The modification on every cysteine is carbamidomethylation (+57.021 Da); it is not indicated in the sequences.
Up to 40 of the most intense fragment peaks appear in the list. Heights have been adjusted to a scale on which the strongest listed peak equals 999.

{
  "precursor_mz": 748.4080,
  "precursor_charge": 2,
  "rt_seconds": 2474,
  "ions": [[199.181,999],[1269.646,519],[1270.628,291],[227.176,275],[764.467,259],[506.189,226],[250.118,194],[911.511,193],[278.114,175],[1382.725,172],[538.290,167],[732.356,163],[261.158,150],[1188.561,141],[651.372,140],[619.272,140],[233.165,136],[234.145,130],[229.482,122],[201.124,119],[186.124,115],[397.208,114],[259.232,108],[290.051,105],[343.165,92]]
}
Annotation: y(4) = 538.29 | y(5) +L = 651.37 | y(6) +I = 764.47 | y(7) +F = 911.51 | y(10) +DDQ = 1269.65 | y(11) +I = 1382.73 | b(2) +II = 227.18 | b(6) = 732.36 | a(2) = 199.18 | int(DDQF) = 506.19
Match: IIDDQFILDYIK, probability 0.99
Calculated monoisotopic mass: 1494.7970 Da | Bonds covered: 6 of 11

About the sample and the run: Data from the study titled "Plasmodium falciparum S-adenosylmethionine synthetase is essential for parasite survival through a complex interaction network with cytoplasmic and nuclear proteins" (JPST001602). Conditions of this sample: organism: Plasmodium falciparum; strain: NF54; extract: streptavidin pull-down of biotinylated proteins; method: nanoLC-MS/MS Orbitrap Exploris 480 DDA positive mode. Peptides were generated by digestion with trypsin. Which fragmentation method? HCD.